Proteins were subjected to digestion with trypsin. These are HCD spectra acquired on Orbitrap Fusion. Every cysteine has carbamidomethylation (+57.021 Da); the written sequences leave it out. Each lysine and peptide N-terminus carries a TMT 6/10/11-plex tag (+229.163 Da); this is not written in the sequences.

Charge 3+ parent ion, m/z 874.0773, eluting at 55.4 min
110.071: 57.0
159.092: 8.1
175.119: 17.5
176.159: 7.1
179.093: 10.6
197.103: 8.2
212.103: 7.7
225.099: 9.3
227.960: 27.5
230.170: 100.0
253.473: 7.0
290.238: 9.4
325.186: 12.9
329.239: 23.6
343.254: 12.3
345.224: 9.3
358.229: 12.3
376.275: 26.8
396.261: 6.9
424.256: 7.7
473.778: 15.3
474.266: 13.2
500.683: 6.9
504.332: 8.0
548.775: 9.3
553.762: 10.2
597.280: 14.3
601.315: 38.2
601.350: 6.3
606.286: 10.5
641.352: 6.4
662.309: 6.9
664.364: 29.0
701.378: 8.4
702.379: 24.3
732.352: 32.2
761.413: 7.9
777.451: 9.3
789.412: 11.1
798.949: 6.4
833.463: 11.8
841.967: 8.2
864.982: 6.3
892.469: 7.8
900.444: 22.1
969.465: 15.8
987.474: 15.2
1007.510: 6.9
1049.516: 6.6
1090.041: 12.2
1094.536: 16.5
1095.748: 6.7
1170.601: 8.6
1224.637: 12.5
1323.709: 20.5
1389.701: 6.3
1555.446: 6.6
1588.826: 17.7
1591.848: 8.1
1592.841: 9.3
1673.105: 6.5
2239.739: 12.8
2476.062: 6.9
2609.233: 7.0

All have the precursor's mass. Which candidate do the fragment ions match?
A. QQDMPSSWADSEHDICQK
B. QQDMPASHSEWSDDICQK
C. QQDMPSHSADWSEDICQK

Option B: QQDMPASHSEWSDDICQK. Matched ions (b and y): 8 for A, 13 for B and 9 for C.

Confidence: 99%
Assignments: 110.071 imm. H, 159.092 imm. W, 230.170 tag ion, 358.229 b1, 376.275 y1, 504.332 y2, 553.762 b8-H2O++, 597.280 b9-H2O++, 601.315 b3, 606.286 b9++, 664.364 y3, 732.352 b4, 777.451 y4, 892.469 y5, 900.444 b6, 969.465 b7-H2O, 987.474 b7, 1007.510 y6, 1094.536 y7